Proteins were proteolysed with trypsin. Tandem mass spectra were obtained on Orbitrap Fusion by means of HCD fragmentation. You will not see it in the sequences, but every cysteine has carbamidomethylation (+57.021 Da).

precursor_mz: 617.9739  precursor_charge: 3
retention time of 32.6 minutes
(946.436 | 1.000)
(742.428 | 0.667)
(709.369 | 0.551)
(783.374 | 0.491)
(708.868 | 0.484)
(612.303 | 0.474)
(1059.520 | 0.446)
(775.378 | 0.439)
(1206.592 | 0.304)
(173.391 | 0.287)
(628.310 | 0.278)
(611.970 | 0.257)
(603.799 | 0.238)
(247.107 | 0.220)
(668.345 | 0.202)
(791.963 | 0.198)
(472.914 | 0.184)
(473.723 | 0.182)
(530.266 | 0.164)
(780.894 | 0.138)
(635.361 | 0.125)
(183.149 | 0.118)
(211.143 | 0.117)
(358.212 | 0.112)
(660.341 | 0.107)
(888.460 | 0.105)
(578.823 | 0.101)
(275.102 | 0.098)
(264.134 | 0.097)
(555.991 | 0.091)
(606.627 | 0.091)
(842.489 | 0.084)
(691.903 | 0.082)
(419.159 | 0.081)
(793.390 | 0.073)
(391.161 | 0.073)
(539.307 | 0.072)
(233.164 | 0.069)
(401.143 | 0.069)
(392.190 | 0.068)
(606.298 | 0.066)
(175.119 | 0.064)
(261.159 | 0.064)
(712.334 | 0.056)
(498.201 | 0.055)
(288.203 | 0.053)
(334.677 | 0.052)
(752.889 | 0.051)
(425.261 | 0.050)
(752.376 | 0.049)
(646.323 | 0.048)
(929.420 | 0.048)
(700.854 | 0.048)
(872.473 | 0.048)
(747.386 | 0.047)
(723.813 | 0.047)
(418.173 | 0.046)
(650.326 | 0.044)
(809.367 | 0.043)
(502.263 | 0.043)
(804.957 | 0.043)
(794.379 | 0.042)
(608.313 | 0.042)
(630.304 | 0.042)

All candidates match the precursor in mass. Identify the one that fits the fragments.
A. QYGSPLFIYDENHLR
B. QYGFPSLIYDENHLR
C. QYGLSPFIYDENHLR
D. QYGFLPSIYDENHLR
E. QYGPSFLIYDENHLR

It is A, QYGSPLFIYDENHLR. b and y ion matches: 20 for A, 15 for B, 18 for C, 15 for D and 16 for E.

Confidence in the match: 99%
Identified fragments: 175.119 = y1 | 288.203 = y2 | 425.261 = y3 | 539.307 = y4 | 668.345 = y5 | 334.677 = y5++ | 783.374 = y6 | 392.190 = y6++ | 946.436 = y7 | 473.723 = y7++ | 1059.520 = y8 | 530.266 = y8++ | 1206.592 = y9 | 603.799 = y9++ | 660.341 = y10++ | 708.868 = y11++ | 752.376 = y12++ | 780.894 = y13++ | 646.323 = b6 | 793.390 = b7 | 929.420 = y7-NH3 | 275.102 = b2-NH3 | 418.173 = b4-H2O | 419.159 = b4-NH3 | 628.310 = b6-H2O | 775.378 = b7-H2O | 888.460 = b8-H2O | 264.134 = a2 | 611.970 = precursor-H2O+++ | 612.303 = precursor-NH3+++ | 183.149 = PL-CO internal | 211.143 = PL internal | 233.164 = LF-CO internal | 261.159 = LF internal | 358.212 = PLF internal | 709.369 = y11++ isotope